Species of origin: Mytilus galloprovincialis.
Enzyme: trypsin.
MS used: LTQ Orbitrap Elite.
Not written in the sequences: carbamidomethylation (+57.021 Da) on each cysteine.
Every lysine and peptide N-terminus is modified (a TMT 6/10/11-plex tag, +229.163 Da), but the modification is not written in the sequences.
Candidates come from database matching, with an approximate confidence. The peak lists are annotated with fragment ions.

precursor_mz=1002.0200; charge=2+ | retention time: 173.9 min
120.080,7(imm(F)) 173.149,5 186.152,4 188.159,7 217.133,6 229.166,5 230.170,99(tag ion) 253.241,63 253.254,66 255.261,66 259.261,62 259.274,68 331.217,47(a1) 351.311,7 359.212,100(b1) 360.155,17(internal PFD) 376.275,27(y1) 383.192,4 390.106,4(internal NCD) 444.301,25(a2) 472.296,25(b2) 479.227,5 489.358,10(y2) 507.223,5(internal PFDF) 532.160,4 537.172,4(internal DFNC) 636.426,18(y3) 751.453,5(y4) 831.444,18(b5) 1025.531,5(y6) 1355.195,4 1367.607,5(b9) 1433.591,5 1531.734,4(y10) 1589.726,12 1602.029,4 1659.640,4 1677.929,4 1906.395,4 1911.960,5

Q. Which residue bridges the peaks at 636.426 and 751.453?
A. For a gap of 115.027, the match is aspartate (D), with residue mass 115.027.

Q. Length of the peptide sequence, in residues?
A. The peptide has 12 residues.

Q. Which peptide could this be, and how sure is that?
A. EIPFDFNCDFIK (confidence 99%)

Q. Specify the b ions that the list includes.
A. b1, b2, b5 and b9.